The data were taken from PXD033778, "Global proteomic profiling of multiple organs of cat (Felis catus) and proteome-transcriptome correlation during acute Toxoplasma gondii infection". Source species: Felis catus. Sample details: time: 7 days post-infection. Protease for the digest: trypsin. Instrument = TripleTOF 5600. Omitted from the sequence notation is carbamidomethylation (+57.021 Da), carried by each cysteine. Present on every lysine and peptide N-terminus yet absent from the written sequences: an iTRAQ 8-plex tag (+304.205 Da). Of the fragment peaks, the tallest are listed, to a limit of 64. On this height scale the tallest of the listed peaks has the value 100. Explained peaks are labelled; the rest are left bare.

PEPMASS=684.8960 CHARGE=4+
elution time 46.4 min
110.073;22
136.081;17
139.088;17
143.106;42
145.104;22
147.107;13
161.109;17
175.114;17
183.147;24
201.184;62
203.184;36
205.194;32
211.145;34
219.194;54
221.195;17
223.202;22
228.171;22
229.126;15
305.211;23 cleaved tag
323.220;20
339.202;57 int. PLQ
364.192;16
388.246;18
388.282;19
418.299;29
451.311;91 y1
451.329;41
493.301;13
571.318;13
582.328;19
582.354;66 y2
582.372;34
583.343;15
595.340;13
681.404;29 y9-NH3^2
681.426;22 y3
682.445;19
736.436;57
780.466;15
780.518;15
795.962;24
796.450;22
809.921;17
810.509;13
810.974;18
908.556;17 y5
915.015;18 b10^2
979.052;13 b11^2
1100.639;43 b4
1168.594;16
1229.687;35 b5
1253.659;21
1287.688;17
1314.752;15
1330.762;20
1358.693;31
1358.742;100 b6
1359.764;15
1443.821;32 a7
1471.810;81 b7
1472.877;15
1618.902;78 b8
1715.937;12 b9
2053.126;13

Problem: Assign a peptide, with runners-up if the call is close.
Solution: TFKDEELFPLQVVMK
Confidence: near certain, 99%

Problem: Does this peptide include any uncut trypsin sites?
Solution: missed=1; after K3.

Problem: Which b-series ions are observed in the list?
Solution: b4, b5, b6, b7, b8, b9, b10 and b11.

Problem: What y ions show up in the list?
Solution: y1, y2, y3 and y5.

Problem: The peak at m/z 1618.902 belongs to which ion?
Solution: m/z: 1618.902 | Ion: b8 | Description: the first 8 residues (TFKDEELF), charge 1+